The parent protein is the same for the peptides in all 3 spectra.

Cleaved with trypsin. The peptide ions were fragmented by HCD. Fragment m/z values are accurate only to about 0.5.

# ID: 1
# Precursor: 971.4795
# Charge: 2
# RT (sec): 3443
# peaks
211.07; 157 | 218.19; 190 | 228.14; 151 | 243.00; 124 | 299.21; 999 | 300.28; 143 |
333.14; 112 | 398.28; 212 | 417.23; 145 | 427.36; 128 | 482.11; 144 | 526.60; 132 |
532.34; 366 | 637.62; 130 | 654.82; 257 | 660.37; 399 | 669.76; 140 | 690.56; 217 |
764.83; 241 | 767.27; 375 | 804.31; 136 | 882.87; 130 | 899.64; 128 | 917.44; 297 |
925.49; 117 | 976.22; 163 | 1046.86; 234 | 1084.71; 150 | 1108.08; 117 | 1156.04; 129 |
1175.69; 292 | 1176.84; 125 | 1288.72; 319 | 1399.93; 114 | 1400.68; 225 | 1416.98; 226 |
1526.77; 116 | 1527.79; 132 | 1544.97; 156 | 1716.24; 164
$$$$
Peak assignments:
y2: 218.19
y3: 333.14
y5: 532.34
y7: 660.37
y9: 917.44
y11: 1175.69
y12: 1288.72
y14: 1544.97
b2: 228.14
b3: 299.21
b4: 398.28
b5: 526.60
b7: 767.27
y14-H2O: 1526.77
y14-NH3: 1527.79
b2-NH3: 211.07
y11 13C: 1176.84
Top hit: VQAVQQLEEQEGAAQDAK
Assignment confidence: very high, 99%

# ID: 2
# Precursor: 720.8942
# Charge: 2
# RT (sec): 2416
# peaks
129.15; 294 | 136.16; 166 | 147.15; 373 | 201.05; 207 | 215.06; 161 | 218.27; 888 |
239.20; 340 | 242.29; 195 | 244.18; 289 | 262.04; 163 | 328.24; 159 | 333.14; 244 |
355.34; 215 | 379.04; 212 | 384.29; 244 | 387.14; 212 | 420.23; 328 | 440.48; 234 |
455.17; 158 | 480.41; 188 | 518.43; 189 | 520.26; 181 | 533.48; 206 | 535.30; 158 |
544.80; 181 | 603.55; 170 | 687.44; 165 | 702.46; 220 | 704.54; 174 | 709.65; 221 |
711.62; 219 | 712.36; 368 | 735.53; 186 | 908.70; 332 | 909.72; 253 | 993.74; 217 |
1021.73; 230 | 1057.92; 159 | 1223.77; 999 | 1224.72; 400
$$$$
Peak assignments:
y1: 147.15
y2: 218.27
y3: 333.14
y4: 420.23
y5: 533.48
b3: 384.29
b6: 709.65
b6(2+): 355.34
b8: 908.70
b9: 1021.73
b11: 1223.77
y1-H2O: 129.15
b2-NH3: 239.20
a9: 993.74
parent-H2O(2+): 712.36
b11 13C: 1224.72
Top hit: VRQPVEQALSDAK
Assignment confidence: very high, 99%

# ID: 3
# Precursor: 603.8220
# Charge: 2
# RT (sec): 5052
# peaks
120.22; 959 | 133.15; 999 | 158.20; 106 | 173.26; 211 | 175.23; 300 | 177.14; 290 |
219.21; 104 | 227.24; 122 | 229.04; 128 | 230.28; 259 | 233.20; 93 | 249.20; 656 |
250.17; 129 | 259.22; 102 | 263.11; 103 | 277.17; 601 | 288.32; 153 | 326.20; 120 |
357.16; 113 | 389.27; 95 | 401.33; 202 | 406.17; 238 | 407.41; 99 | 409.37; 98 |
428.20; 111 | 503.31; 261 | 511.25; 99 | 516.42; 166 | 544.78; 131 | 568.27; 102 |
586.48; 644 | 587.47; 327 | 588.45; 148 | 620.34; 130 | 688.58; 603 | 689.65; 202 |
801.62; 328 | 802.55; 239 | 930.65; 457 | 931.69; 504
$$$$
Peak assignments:
y1: 175.23
y2: 288.32
y4: 516.42
y5: 587.47
y6: 688.58
y7: 801.62
y8: 930.65
b2: 277.17
b3: 406.17
b5: 620.34
y1-NH3: 158.20
b2-H2O: 259.22
b3-NH3: 389.27
a2: 249.20
y3 or y7(2+): 401.33
y5 13C: 588.45
y6 13C: 689.65
Top hit: FEELTADLLR
Assignment confidence: very high, 99%

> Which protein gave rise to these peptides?
Chaperone protein DnaK (dnaK, Q9RY23).

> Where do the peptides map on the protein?
FEELTADLLR (299-308), VRQPVEQALSDAK (310-322), VQAVQQLEEQEGAAQDAK (540-557).

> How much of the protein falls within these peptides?
7% coverage, from 41 of 628 residues.